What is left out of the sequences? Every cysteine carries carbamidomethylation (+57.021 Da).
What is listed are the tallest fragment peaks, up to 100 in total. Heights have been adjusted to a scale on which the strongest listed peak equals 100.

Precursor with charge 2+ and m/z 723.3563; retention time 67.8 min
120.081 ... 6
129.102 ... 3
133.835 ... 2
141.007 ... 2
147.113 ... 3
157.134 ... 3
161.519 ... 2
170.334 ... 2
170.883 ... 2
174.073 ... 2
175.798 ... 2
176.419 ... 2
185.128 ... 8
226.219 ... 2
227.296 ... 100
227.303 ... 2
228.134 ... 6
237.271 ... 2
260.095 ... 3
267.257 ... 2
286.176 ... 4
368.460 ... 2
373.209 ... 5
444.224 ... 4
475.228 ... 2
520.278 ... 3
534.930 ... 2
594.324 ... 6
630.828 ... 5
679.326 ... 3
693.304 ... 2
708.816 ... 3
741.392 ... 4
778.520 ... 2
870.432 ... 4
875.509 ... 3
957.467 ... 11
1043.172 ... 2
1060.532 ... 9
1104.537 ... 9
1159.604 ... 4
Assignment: AGVNFSEFTGVW(kyn)K, 85%
Mods: oxidation to kynurenine on W12
Formula: C67H96N16O20
Theoretical neutral mass: 1444.6987 Da
Mass error: -0.4 ppm
Species: Homo sapiens
Order taken from the database: A1-V3, T9-W12
Annotated peaks: 957.467 (y8); 1104.537 (y9); 120.081 (immonium F); 228.134 (b3); 594.324 (y5); 870.432 (y7); 741.392 (y6); 147.113 (y1); 129.102 (y1-H2O); 679.326 (y12-NH3^2)

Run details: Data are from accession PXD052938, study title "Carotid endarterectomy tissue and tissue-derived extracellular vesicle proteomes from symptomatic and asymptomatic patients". The material is from Homo sapiens. Protease for the digest: trypsin. Instrument: Orbitrap Exploris 480, HCD.